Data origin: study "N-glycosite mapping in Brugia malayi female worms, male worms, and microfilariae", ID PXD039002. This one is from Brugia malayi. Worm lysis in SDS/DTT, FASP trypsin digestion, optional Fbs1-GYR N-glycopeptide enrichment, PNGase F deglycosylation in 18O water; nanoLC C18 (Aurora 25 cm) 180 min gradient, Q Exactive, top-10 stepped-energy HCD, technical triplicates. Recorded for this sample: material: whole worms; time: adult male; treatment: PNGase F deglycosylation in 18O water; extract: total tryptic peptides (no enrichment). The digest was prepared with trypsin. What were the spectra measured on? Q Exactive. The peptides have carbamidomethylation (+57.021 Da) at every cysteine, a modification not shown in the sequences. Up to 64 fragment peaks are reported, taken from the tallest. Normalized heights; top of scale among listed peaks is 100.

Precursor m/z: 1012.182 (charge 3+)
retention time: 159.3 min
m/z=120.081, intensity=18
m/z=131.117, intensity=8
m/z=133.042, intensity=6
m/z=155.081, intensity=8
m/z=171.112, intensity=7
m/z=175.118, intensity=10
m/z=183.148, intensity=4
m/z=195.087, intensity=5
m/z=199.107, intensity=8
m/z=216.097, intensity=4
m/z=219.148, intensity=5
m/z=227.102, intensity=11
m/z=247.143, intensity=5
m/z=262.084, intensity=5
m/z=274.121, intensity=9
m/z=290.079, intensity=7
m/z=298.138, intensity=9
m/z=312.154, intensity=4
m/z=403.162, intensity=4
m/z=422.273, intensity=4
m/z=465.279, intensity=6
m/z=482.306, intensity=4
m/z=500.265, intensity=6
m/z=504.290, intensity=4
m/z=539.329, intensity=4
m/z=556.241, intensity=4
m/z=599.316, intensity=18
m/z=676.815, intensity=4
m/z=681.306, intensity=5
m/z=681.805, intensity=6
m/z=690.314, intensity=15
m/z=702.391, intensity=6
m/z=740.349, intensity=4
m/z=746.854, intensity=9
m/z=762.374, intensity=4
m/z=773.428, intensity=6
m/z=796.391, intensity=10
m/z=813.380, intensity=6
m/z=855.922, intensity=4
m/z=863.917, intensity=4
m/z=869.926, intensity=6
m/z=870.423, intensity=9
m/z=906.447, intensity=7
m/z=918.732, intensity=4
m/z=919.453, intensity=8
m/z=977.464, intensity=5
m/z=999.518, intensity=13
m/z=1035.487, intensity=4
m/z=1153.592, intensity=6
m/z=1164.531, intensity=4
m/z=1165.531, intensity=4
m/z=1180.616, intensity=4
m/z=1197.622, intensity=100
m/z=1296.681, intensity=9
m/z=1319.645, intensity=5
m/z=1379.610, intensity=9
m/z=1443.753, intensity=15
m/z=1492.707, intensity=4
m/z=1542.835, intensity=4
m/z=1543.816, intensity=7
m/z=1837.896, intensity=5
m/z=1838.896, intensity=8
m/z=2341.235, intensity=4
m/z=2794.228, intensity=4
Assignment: ICEPIGHVEETNIVFVPTPEAYGPPIR
Chance of being right: 99%
Other contenders: none close
PTMs: only the fixed ones
Elemental formula: C138H212N34O41S
Monoisotopic mass: 3033.5270 Da
Intensity explained: 83%
Backbone bonds with an ion: 16 of 26
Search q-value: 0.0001
From protein: UNC-52/Perlecan, putative (Bm8494, A0A4E9FES7)
Peak assignments: 1197.622: y11; 120.081: immonium F; 599.316: y11^2+; 690.314: b12^2+; 1443.753: y13; 999.518: y9; 227.102: internal-EP; 175.118: y1; 796.391: b14^2+; 1379.610: b12; 274.121: b2; 1296.681: y12; 746.854: b13^2+; 870.423: b15^2+ isotope; 298.138: internal-PEA; 1838.896: b16 isotope; 155.081: internal-GP; 919.453: b16^2+; 199.107: internal-PT; 906.447: b8; 290.079: internal-CE; 171.112: internal-IG; 465.279: y4-NH3; 500.265: y9^2+; 681.805: b12-NH3^2+; 869.926: b15^2+; 773.428: y7; 702.391: y6; 133.042: immonium C(cam); 1837.896: b16; 219.148: internal-VF-CO; 195.087: internal-GH; 681.306: b12-H2O^2+; 247.143: internal-VF; 262.084: internal-CE-CO; 539.329: y5; 1165.531: b10 isotope; 1035.487: b9; 1492.707: b13; 1164.531: b10; 482.306: y4; 1542.835: y14; 504.290: internal-PIGHV; 403.162: b3; 216.097: internal-TN